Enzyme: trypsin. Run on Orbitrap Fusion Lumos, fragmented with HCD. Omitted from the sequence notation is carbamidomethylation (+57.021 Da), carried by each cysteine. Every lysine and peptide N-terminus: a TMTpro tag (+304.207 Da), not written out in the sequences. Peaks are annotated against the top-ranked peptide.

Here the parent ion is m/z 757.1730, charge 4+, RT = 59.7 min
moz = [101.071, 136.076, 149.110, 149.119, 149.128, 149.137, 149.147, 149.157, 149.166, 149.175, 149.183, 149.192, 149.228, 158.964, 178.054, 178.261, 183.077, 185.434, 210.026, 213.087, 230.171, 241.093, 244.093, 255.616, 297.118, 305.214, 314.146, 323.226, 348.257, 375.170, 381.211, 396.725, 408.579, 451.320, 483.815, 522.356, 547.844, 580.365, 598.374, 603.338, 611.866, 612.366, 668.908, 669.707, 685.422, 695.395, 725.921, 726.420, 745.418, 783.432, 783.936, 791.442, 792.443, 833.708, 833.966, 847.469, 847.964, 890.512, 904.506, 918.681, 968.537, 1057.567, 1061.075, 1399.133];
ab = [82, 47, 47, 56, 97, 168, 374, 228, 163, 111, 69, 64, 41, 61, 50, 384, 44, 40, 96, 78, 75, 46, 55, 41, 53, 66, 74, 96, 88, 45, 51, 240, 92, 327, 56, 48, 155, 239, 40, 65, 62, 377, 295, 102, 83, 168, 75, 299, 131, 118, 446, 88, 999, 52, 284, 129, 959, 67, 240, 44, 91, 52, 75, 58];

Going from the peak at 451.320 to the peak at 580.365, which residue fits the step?
The separation is 129.045, consistent with glutamate (E) at residue mass 129.043.

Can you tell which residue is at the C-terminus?
Lysine, i.e. K.

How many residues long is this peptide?
Length: 19 residues.

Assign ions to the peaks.
451.320 [y1+], 580.365 [y2+], 695.395 [y3+], 792.443 [y4+], 396.725 [y4++], 483.815 [b4++], 547.844 [b5++], 612.366 [b6++], 668.908 [b7++], 726.420 [b8++], 783.936 [b9++], 847.964 [b10++], 904.506 [b11++], 968.537 [b12++], 1061.075 [b14++], 213.087 [int. PD], 244.093 [int. DQ], 314.146 [int. QAN], 101.071 [Imm-Q], 305.214 [cleaved tag]

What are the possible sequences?
  KAGTQELDDQIQANLPDEK: 99%

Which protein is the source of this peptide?
Calpain-1 catalytic subunit (Capn1, O35350), residues 517 to 535.

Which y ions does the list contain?
y1, y2, y3 and y4.

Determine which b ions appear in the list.
b4, b5, b6, b7, b8, b9, b10, b11, b12 and b14.

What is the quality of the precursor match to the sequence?
The calculated m/z equals 757.1710; accordingly, the error equals +2.6 ppm.